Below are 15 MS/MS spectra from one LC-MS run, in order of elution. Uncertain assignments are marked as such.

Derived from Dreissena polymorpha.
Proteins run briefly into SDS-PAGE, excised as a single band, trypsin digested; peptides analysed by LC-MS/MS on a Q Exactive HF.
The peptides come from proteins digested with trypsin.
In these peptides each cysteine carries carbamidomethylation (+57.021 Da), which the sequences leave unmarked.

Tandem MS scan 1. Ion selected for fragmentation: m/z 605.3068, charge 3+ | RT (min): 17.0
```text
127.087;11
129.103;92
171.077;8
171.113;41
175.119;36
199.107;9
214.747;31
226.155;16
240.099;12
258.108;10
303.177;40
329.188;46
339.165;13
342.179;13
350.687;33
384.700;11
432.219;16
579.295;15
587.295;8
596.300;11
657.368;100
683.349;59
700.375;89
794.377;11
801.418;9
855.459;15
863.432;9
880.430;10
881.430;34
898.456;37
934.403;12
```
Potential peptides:
  QEVKQDTSPTPK(carb)EQR | possible, 55%
  QEVK(carb)QDTSPTPKEQR | unlikely, 30%
The peaks do not settle the modification site.
Protein: Ras GTPase-activating protein-binding protein 2 (DPMN_027039, A0A9D4LUI1)
Measured neutral mass: 1812.899 Da
Fragment annotation (first sequence):
171.11 → internal-PT-CO
175.12 → y1
199.11 → internal-PT
240.10 → b2-H2O
258.11 → b2
303.18 → y2
329.19 → a3
339.17 → b3-H2O
342.18 → y5-NH3++
350.69 → y5++
432.22 → y3
596.30 → b5-NH3
683.35 → y5-NH3
700.38 → y5
801.42 → y6
881.43 → y7-NH3
898.46 → y7

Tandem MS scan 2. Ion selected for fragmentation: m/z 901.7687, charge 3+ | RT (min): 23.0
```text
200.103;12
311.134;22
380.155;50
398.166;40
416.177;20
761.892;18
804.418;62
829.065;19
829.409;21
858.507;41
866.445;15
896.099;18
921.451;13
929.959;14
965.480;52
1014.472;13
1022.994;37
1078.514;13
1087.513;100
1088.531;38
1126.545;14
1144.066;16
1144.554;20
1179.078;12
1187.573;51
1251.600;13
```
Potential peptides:
  EAQSIEDAQAHRPHNVDGREVESK via the M+1 peak | probable, 90%
Bond coverage: 9 of 23
Protein: RRM domain-containing protein (DPMN_153994, A0A9D4J5B4)
Measured neutral mass: 2702.284 Da (M+1 peak)
Fragment annotation:
200.10 → internal-AQ
311.13 → b3-H2O
398.17 → b4-H2O
416.18 → b4
761.89 → y13++
804.42 → y7
921.45 → y16-NH3++
929.96 → y16++
965.48 → y17++
1014.47 → y18-NH3++
1022.99 → y18++
1078.51 → y19-H2O++
1087.51 → y19++
1144.07 → y20++
1187.57 → y21++
1251.60 → y22++

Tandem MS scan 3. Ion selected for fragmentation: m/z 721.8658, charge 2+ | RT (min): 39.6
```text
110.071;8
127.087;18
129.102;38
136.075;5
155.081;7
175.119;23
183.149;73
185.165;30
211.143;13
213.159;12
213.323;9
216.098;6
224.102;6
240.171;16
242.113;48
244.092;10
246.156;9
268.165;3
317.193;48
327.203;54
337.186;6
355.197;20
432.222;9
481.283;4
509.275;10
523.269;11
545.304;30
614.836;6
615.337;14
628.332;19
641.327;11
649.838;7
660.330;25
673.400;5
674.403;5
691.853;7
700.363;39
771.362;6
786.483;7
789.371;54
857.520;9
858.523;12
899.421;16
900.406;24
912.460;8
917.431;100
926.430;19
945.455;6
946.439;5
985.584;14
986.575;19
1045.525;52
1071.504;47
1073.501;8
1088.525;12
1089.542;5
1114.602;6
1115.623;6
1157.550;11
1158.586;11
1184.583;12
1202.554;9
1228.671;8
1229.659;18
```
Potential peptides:
  SGPIK(carb)QEDLDAAR | probable, 90%
Bond coverage: 11 of 12
Protein: Calnexin (DPMN_073449, A0A9D4HD71)
Measured neutral mass: 1441.717 Da
Fragment annotation:
127.09 → internal-GP-CO
155.08 → internal-GP
175.12 → y1
183.15 → internal-PI-CO
211.14 → internal-PI
224.10 → b3-H2O
242.11 → b3
246.16 → y2
268.17 → internal-GPI
317.19 → y3
327.20 → a4
337.19 → b4-H2O
355.20 → b4
432.22 → y4
509.28 → b5-NH3
545.30 → y5
641.33 → y11-NH3++
649.84 → y11++
660.33 → y6
771.36 → y7-H2O
789.37 → y7
899.42 → y8-H2O
900.41 → y8-NH3
917.43 → y8
1071.50 → y9-NH3
1088.53 → y9
1184.58 → y10-NH3

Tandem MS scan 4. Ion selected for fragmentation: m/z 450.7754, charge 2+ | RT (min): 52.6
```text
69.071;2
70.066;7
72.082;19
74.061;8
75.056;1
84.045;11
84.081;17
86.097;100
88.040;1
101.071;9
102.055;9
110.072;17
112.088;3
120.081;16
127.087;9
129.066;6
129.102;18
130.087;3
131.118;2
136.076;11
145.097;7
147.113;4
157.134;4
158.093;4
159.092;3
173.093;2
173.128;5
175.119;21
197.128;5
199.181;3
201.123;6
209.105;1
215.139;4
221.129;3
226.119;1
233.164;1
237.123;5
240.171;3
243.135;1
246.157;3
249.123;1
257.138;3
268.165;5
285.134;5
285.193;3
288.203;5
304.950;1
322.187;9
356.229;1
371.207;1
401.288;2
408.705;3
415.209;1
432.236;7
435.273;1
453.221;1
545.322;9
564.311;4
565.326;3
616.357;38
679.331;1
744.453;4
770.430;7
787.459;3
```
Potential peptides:
  IK(carb)ALWAR | probable, 90%
Bond coverage: 6 of 6
Protein: Cytosol aminopeptidase (DPMN_167154, A0A9D4IYI9)
Measured neutral mass: 899.536 Da
Fragment annotation:
86.10 → Imm-L/I
112.09 → Imm-R-NH3
158.09 → y1-NH3
159.09 → Imm-W
175.12 → y1
246.16 → y2
268.17 → b2-NH3
285.19 → b2
356.23 → b3
371.21 → internal-ALW
415.21 → y3-NH3
432.24 → y3
545.32 → y4
616.36 → y5
770.43 → y6-NH3
787.46 → y6

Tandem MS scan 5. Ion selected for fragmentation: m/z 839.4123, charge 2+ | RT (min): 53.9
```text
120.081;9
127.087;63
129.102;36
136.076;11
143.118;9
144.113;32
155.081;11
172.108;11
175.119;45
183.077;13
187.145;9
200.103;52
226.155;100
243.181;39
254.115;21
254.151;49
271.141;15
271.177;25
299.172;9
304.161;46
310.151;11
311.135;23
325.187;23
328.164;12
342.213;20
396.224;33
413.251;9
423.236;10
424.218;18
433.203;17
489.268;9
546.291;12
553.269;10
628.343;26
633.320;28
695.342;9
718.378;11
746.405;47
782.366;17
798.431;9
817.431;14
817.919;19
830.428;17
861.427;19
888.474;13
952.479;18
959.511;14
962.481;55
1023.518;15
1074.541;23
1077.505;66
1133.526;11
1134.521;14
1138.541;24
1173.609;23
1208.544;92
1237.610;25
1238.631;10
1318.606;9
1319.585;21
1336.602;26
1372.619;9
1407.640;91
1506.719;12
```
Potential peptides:
  (carb)-KVAQMDTDLSIEER | possible, 60%
  K(carb)VAQMDTDLSIEER | unlikely, 30%
The peaks do not settle the modification site.
Protein: 14-3-3 protein epsilon (DPMN_015430, A0A9D4NB14)
Measured neutral mass: 1676.810 Da
Fragment annotation (first sequence):
144.11 → a1
172.11 → b1
175.12 → y1
200.10 → internal-AQ
243.18 → a2
254.15 → b2-NH3
271.18 → b2
299.17 → internal-VAQ
304.16 → y2
325.19 → b3-NH3
342.21 → b3
433.20 → y3
546.29 → y4
633.32 → y5
746.41 → y6
861.43 → y7
962.48 → y8
1077.51 → y9
1208.54 → y10
1318.61 → y11-H2O
1319.59 → y11-NH3
1336.60 → y11
1407.64 → y12
1506.72 → y13

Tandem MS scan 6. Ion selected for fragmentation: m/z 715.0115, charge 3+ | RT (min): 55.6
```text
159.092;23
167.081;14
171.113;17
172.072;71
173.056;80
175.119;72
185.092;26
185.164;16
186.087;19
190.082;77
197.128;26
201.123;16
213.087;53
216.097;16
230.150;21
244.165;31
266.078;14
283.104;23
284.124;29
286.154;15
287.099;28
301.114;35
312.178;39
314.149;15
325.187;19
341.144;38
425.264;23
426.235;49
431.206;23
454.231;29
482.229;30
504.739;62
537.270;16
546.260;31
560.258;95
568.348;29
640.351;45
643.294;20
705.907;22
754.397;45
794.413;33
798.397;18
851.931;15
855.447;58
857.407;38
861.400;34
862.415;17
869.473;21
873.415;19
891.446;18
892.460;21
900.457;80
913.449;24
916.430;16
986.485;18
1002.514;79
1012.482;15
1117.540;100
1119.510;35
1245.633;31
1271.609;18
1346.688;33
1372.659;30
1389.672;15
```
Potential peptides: not identified
Measured neutral mass: 2142.013 Da

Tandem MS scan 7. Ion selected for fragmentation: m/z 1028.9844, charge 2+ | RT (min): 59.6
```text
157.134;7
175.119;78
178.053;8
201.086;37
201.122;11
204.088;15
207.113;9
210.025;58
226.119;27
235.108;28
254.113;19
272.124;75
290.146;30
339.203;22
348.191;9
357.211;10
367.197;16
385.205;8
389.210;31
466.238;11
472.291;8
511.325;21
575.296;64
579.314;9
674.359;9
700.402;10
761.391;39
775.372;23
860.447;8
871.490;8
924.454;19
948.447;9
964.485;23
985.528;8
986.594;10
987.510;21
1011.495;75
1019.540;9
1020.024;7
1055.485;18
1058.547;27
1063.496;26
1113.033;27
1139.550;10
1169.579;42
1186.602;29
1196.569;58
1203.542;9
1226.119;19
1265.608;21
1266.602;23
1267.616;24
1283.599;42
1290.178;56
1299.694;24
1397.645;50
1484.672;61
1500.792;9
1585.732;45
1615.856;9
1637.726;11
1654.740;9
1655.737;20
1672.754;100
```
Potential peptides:
  EAAISTSNSGQSYSVWVDR | likely, 75%
  none of these | unlikely, 25%
Measured neutral mass: 2055.954 Da
Fragment annotation:
175.12 → y1
201.09 → b2
201.12 → internal-IS
254.11 → b3-H2O
272.12 → b3
290.15 → y2
357.21 → a4
367.20 → b4-H2O
385.21 → b4
389.21 → y3
575.30 → y4
674.36 → y5
761.39 → y6
924.45 → y7
1011.50 → y8
1139.55 → y9
1196.57 → y10
1265.61 → y11-H2O
1266.60 → y11-H2O 13C
1267.62 → y11-H2O 13C2
1283.60 → y11
1397.65 → y12
1484.67 → y13
1585.73 → y14
1654.74 → y15-H2O
1655.74 → y15-NH3
1672.75 → y15

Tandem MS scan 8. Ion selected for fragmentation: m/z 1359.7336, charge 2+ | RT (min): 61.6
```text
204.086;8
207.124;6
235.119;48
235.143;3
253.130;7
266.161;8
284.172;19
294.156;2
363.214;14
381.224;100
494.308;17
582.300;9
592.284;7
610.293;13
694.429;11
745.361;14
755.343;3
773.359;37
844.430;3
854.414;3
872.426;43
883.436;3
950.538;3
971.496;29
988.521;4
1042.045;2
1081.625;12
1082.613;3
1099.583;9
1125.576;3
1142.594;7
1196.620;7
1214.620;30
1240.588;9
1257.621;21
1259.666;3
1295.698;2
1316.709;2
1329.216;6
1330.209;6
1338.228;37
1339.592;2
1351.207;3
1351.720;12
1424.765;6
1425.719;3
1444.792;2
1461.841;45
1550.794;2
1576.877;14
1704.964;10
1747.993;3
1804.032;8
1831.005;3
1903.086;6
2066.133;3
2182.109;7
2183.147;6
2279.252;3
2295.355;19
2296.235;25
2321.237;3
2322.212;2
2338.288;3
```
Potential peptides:
  VTAGGSHYVVK(carb)DPLTNTQITVIPHK | possible, 40%
  none of these | possible, 60%
Measured neutral mass: 2717.453 Da
Fragment annotation:
207.12 → internal-PH-CO
235.12 → internal-PH
266.16 → y2-H2O
284.17 → y2
363.21 → y3-H2O
381.22 → y3
494.31 → y4
582.30 → a7
592.28 → b7-H2O
610.29 → b7
694.43 → y6
745.36 → a8
755.34 → b8-H2O
773.36 → b8
844.43 → a9
854.41 → b9-H2O
872.43 → b9
971.50 → b10
1125.58 → b11-NH3
1142.59 → b11
1240.59 → b12-NH3
1257.62 → b12
1259.67 → y23++
1351.21 → precursor-NH3++
1461.84 → y13
1550.79 → b15-H2O
1576.88 → y14

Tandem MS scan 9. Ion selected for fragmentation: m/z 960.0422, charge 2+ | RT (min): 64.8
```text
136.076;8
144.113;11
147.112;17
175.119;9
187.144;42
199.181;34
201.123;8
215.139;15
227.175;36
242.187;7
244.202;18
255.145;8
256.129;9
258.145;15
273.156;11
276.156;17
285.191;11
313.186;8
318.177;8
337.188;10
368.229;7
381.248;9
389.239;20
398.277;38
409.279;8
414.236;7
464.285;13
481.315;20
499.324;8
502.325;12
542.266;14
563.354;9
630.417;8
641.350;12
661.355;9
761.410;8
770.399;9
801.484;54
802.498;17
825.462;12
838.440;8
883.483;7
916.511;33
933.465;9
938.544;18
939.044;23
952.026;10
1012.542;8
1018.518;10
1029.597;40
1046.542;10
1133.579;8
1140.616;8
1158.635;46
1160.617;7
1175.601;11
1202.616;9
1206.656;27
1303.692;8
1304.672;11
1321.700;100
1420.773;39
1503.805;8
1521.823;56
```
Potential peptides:
  ILK(carb)TVYELDGNKLLEK | probable, 90%
Bond coverage: 13 of 15
Protein: Uncharacterized protein (DPMN_194090, A0A9D3Y3I4)
Measured neutral mass: 1918.070 Da
Fragment annotation:
136.08 → Imm-Y
147.11 → y1
199.18 → a2
201.12 → internal-TV
227.18 → b2
242.19 → internal-KL
255.15 → internal-K(carb)T-H2O
258.15 → y2-H2O
273.16 → internal-K(carb)T
276.16 → y2
285.19 → internal-LK(carb)
381.25 → b3-NH3
389.24 → y3
398.28 → b3
481.32 → b4-H2O
499.32 → b4
502.33 → y4
630.42 → y5
661.36 → y11++
761.41 → y13++
801.48 → y7
838.44 → y14-NH3++
916.51 → y8
1029.60 → y9
1140.62 → y10-H2O
1158.64 → y10
1303.69 → y11-H2O
1304.67 → y11-NH3
1321.70 → y11
1420.77 → y12
1503.81 → y13-H2O
1521.82 → y13

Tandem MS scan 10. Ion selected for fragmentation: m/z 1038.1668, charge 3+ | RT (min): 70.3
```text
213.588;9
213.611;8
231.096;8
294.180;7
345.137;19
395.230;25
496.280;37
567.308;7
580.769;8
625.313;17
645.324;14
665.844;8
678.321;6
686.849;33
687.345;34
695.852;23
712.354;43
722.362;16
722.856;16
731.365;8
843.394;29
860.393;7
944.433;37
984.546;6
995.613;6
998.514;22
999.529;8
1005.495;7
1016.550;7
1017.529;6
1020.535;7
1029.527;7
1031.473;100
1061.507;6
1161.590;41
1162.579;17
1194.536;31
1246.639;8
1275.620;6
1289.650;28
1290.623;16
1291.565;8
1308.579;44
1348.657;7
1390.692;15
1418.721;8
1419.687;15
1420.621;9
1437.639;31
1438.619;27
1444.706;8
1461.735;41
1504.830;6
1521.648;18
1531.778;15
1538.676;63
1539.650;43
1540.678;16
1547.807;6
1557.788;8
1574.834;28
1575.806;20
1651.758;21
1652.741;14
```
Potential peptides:
  LVEK(carb)AEREYQTAITENYSTMSETTFK | probable, 90%
Bond coverage: 17 of 25
Protein: F-actin-capping protein subunit alpha (DPMN_121042, A0A9D4GM09)
Measured neutral mass: 3111.479 Da
Fragment annotation:
231.10 → internal-TE
294.18 → y2
395.23 → y3
496.28 → y4
567.31 → b5-NH3
625.31 → y5
645.32 → b10++
686.85 → b11-H2O++
687.35 → b11-NH3++
695.85 → b11++
712.35 → y6
722.36 → b12-H2O++
722.86 → b12-NH3++
731.37 → b12++
843.39 → y7
944.43 → y8
998.51 → b8
1031.47 → y9
1161.59 → b9
1194.54 → y10
1289.65 → b10
1291.57 → y11-NH3
1308.58 → y11
1390.69 → b11
1420.62 → y12-NH3
1437.64 → y12
1444.71 → b12-NH3
1461.74 → b12
1521.65 → y13-NH3
1538.68 → y13
1557.79 → b13-NH3
1574.83 → b13
1651.76 → y14

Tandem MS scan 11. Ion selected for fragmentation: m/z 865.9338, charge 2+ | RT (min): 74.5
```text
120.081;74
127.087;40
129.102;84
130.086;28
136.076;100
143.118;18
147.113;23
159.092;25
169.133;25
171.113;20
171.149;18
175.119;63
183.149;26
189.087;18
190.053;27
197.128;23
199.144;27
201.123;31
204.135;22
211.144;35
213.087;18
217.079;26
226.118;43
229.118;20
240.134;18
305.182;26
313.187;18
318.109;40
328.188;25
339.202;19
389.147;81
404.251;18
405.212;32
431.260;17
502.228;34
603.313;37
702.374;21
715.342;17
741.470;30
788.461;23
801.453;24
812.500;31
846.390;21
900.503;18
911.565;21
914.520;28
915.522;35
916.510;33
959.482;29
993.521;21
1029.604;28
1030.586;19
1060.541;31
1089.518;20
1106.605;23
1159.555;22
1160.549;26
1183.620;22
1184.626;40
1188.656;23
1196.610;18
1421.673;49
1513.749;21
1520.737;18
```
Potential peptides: none found
Measured neutral mass: 1729.853 Da

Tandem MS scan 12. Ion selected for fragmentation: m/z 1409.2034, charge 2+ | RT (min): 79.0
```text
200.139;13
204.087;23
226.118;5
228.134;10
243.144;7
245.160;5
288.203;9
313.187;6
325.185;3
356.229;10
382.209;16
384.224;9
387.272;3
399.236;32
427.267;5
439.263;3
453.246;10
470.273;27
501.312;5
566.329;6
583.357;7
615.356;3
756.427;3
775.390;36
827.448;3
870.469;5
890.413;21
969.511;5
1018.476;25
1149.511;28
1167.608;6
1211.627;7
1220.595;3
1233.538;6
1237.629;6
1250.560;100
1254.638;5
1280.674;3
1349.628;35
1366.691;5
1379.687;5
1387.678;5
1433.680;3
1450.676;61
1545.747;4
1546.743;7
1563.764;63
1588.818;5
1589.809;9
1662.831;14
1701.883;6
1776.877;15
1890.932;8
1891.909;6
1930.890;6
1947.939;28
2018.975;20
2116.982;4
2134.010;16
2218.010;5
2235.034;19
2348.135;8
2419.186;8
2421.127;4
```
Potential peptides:
  NIK(carb)ALTDAGNNVLTVTMQDCNNVIR | probable, 90%
Bond coverage: 22 of 24
Protein: Fibrinogen C-terminal domain-containing protein (DPMN_129865, A0A9D4H1Y3)
Measured neutral mass: 2816.392 Da
Fragment annotation:
200.14 → a2
228.13 → b2
243.14 → internal-K(carb)A
288.20 → y2
356.23 → internal-IK(carb)A
382.21 → b3-NH3
387.27 → y3
399.24 → b3
453.25 → b4-NH3
470.27 → b4
501.31 → y4
566.33 → b5-NH3
583.36 → b5
615.36 → y5
775.39 → y6
870.47 → b8
890.41 → y7
1018.48 → y8
1149.51 → y9
1233.54 → y10-NH3
1237.63 → b12-NH3
1250.56 → y10
1254.64 → b12
1349.63 → y11
1450.68 → y12
1545.75 → y13-H2O
1546.74 → y13-NH3
1563.76 → y13
1662.83 → y14
1776.88 → y15
1890.93 → y16
1947.94 → y17
2018.98 → y18
2116.98 → y19-NH3
2134.01 → y19
2218.01 → y20-NH3
2235.03 → y20
2348.14 → y21
2419.19 → y22

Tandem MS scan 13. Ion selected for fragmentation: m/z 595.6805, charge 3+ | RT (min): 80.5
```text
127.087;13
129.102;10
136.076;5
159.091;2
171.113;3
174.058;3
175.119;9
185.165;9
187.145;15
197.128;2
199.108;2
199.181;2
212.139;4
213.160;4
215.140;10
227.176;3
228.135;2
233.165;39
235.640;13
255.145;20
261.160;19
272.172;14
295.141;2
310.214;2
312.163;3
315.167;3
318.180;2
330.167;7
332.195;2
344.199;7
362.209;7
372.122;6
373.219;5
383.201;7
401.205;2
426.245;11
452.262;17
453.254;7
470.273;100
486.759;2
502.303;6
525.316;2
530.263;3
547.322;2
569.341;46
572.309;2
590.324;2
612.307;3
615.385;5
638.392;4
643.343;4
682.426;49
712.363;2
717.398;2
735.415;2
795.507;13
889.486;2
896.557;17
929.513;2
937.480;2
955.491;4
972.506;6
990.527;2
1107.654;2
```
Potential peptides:
  FLTLDAGK(carb)TLLVPTPR | probable, 90%
Bond coverage: 11 of 15
Protein: Methenyltetrahydrofolate synthase domain-containing protein (DPMN_070751, A0A9D3Z3N2)
Measured neutral mass: 1784.020 Da
Fragment annotation:
171.11 → internal-PT-CO
175.12 → y1
185.17 → internal-LV-CO
187.15 → internal-LT-CO
197.13 → internal-VP
199.11 → internal-PT
199.18 → internal-LL-CO
213.16 → internal-LV
215.14 → internal-LT
227.18 → internal-LL
233.17 → a2
235.64 → y4++
255.15 → y2-NH3
261.16 → b2
272.17 → y2
310.21 → internal-LVP
330.17 → internal-TLD
344.20 → b3-H2O
362.21 → b3
373.22 → y3
401.21 → internal-TLDA
452.26 → y4-H2O
470.27 → y4
486.76 → b9-H2O++
569.34 → y5
572.31 → b5-H2O
590.32 → b5
643.34 → b6-H2O
682.43 → y6
795.51 → y7
889.49 → b8
896.56 → y8
990.53 → b9
1107.65 → y10-NH3

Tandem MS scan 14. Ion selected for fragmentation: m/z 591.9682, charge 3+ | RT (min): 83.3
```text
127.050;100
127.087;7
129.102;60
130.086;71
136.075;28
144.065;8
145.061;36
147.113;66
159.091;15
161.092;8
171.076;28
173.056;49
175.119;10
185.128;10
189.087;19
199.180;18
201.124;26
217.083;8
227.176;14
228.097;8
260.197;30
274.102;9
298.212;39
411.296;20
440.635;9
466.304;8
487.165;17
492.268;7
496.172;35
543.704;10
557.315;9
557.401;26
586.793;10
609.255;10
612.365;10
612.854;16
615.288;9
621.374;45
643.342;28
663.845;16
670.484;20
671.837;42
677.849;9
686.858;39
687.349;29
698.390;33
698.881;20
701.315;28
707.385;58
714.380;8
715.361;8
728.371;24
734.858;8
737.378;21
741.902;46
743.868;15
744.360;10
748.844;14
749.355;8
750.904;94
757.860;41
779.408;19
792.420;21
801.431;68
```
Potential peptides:
  GDTSGDYEKLLLALIK, carrying a calcium ion in place of two protons (+37.947 Da) at an undetermined site | probable, 90%
Protein: Annexin (DPMN_098065, A0A9D4R6A9)
Measured neutral mass: 1772.883 Da
Fragment annotation:
129.10 → y1-H2O
130.09 → y1-NH3
136.08 → Imm-Y
145.06 → a2
147.11 → y1
161.09 → internal-TS-CO
171.08 → internal-TS-H2O
173.06 → b2
185.13 → internal-LA
189.09 → internal-TS
199.18 → internal-LL-CO
217.08 → internal-DT
227.18 → internal-LL
260.20 → y2
274.10 → b3
298.21 → internal-LLA
411.30 → internal-LLLA
487.17 → b9-H2O++
496.17 → b9++
543.70 → b10-H2O++
557.40 → y5
609.26 → b11++
612.37 → y10-H2O++
612.85 → y10-NH3++
621.37 → y10++
670.48 → y6
698.39 → y12-H2O++
698.88 → y12-NH3++
701.32 → b13++
707.39 → y12++
741.90 → y13-H2O++
748.84 → b14-H2O++
749.36 → b14-NH3++
750.90 → y13++
757.86 → b14++
792.42 → y14-H2O++
801.43 → y14++

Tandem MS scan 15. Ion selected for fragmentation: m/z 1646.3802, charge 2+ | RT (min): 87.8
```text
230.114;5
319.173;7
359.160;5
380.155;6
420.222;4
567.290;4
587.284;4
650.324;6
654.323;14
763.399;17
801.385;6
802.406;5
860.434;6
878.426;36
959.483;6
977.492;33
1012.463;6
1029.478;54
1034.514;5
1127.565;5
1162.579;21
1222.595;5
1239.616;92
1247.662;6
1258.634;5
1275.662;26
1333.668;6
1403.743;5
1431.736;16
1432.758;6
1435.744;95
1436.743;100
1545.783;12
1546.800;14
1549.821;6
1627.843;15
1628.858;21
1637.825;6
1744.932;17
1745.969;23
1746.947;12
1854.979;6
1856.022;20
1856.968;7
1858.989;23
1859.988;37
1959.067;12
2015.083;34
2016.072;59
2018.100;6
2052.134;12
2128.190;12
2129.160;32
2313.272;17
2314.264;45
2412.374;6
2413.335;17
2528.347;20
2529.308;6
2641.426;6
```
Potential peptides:
  KYTQEIDVGQIGVN(deam)VPIPVPLPMFSFTGSR via the M+1 peak | possible, 55%
  KYTQEIDVGQIGVNVPIPVPLPMFSFTGSR via the M+2 peak | unlikely, 35%
Either deamidation, or the instrument picked a heavier isotope.
Protein: methylmalonate-semialdehyde dehydrogenase (CoA acylating) (DPMN_094828, A0A9D4L5R8)
Measured neutral mass: 3290.746 Da (M+1 peak)
Fragment annotation (first sequence):
230.11 → internal-TQ
319.17 → y3
359.16 → internal-TQE
420.22 → y4
567.29 → y5
650.32 → b5
654.32 → y6
763.40 → b6
801.39 → y7
878.43 → b7
959.48 → b8-H2O
977.49 → b8
1012.46 → y9-NH3
1029.48 → y9
1034.51 → b9
1162.58 → b10
1222.60 → y11-NH3
1239.62 → y11
1247.66 → a11
1258.63 → b11-NH3
1275.66 → b11
1431.74 → b13
1435.74 → y13
1436.74 → y13 13C
1546.80 → b14
1549.82 → b29-H2O++
1627.84 → b15-H2O
1628.86 → y15-NH3
1744.93 → y16
1859.99 → y17
1959.07 → y18
2016.07 → y19
2052.13 → b19
2129.16 → y20
2314.26 → y22
2413.34 → y23
2528.35 → y24
2641.43 → y25